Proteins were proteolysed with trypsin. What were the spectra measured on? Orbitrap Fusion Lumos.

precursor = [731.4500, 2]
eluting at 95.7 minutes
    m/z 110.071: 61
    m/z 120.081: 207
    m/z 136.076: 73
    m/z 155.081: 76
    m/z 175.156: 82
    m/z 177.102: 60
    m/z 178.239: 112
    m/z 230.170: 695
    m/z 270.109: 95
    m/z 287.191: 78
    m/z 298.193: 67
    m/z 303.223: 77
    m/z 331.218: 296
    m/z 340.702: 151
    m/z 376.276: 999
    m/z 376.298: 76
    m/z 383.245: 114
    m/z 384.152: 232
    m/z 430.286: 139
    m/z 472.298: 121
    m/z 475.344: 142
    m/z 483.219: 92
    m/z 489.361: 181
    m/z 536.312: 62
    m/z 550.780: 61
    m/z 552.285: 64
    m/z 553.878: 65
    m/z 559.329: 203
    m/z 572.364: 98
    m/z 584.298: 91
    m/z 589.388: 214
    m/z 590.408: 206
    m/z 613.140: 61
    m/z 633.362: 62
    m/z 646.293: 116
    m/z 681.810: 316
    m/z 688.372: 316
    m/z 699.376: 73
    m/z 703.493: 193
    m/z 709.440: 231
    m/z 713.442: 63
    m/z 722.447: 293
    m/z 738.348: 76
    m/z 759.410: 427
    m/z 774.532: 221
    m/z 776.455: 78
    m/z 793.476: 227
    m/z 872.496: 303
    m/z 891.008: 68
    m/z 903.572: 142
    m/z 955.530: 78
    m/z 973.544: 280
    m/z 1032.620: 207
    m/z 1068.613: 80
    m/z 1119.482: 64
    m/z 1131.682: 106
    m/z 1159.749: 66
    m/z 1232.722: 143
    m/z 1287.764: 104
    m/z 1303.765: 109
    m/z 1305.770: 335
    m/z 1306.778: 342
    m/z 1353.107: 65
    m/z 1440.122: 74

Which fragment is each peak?
* 376.276 = y1 +K(+229.16)
* 489.361 = y2 +I
* 590.408 = y3 +T
* 703.493 = y4 +L
* 774.532 = y5 +A
* 903.572 = y6 +E
* 1032.620 = y7 +E
* 1131.682 = y8 +V
* 331.218 = b1 +(+229.16)-T
* 430.286 = b2 +V
* 559.329 = b3 +E
* 688.372 = b4 +E
* 759.410 = b5 +A
* 872.496 = b6 +L
* 973.544 = b7 +T
* 955.530 = b7-H2O
* 1068.613 = b8-H2O
* 303.223 = a1
* 722.447 = p-H2O^2
* 230.170 = whole tag

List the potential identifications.
(+229.16)-TVEEALTIK(+229.16) (prob. 99%)

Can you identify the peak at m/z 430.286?
The peak at m/z 430.286 comes from b2, that is, the first 2 residues (TV), charge 1+.